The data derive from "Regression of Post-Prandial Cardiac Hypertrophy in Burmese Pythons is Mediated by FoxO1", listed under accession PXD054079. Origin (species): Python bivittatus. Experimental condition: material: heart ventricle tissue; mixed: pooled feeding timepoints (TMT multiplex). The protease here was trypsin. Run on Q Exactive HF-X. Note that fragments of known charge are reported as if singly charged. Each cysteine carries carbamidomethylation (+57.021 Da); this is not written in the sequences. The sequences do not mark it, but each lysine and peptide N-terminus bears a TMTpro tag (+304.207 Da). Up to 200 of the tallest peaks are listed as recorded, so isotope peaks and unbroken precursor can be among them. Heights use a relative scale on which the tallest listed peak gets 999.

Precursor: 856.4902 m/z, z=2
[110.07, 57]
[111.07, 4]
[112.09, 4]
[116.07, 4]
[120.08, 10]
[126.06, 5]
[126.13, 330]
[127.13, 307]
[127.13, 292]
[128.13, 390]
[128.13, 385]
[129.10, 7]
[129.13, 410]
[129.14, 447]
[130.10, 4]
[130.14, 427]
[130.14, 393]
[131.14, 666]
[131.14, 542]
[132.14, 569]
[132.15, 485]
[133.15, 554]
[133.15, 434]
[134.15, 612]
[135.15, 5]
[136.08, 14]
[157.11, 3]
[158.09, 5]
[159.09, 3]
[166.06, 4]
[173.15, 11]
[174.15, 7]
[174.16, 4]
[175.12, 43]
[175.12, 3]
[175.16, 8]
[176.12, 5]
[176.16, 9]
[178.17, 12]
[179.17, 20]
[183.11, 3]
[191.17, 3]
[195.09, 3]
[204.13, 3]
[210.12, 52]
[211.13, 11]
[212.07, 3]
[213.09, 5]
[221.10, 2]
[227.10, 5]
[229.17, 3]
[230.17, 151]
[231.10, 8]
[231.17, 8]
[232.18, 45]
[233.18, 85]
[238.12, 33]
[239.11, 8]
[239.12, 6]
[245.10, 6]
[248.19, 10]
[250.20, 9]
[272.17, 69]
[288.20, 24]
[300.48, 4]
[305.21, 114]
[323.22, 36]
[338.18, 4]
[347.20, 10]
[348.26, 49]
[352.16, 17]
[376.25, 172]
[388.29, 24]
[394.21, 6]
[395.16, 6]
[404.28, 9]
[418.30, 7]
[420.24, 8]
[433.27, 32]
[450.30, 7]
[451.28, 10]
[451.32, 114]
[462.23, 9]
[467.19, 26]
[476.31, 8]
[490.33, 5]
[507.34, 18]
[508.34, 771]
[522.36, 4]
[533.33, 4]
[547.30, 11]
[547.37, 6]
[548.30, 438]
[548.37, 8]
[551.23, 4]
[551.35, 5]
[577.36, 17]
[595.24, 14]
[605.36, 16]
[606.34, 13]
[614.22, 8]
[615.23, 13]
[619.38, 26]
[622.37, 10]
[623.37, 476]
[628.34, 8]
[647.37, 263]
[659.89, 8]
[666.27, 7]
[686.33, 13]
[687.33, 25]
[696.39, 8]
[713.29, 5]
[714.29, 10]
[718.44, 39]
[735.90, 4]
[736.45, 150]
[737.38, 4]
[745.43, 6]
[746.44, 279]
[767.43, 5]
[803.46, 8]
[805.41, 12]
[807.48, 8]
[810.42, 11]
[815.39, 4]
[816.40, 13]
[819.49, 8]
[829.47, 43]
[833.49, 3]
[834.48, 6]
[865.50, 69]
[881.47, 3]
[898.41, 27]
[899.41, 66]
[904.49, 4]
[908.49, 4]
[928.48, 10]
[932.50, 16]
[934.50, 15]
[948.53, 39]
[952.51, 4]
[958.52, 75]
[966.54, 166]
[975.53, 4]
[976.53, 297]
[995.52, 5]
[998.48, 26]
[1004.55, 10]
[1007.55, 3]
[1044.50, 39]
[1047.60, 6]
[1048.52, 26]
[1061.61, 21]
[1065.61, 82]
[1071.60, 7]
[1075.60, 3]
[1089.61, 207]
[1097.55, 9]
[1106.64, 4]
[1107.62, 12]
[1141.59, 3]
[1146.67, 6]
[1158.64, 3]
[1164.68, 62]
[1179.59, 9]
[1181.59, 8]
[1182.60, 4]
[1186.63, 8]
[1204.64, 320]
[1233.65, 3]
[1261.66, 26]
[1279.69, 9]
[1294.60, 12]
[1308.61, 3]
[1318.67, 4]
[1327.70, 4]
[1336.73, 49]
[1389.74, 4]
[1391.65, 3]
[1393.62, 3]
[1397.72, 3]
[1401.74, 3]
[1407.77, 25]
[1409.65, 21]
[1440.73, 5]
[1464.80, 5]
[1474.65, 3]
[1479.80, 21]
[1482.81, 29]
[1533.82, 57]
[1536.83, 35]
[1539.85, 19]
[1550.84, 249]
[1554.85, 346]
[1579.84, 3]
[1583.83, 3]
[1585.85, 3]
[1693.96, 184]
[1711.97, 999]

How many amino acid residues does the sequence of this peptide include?
Number of residues: 11.

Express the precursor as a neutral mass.
1710.966 Da, obtained as 2 × (m/z − 1.00728).

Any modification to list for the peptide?
Yes, report deamidation on N9.

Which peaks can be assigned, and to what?
y1 +K = 451.32, y2 +G = 508.34, y3 +N[Deamidated] = 623.37, y4 +I = 736.45, y5 +E = 865.50, y6 +T = 966.54, y7 +V = 1065.61, y8 +V = 1164.68, y10 +GD = 1336.73, b1 +A = 376.25, b2 +G = 433.27, b3 +D = 548.30, b4 +V = 647.37, b5 +V = 746.44, b7 +TE = 976.53, b8 +I = 1089.61, b9 +N[Deamidated] = 1204.64, b10 +G = 1261.66, y2-H2O = 490.33, y3-H2O = 605.36, y3-NH3 = 606.34, y4-H2O = 718.44, y6-H2O = 948.53, y7-H2O = 1047.60, y8-H2O = 1146.67, b6-H2O = 829.47, b7-H2O = 958.52, b8-H2O = 1071.60, b9-H2O = 1186.63, a1 = 348.26, a4 = 619.38, a8 = 1061.61, prec = 1711.97, int. TE-H2O = 213.09, int. TE = 231.10, whole tag = 305.21, reporter = 126.13, reporter = 127.13, reporter = 127.13, reporter = 128.13, reporter = 128.13, reporter = 129.13, reporter = 129.14, reporter = 130.14, reporter = 130.14, reporter = 131.14, reporter = 131.14, reporter = 132.14, reporter = 132.15, reporter = 133.15, reporter = 133.15, reporter = 134.15, reporter = 135.15

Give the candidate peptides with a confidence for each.
AGDVVTEIN[Deamidated]GK
Confidence: 99%

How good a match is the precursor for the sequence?
m/z calculated: 856.4897. Resulting error: +0.5 ppm.

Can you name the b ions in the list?
b1, b2, b3, b4, b5, b7, b8, b9 and b10.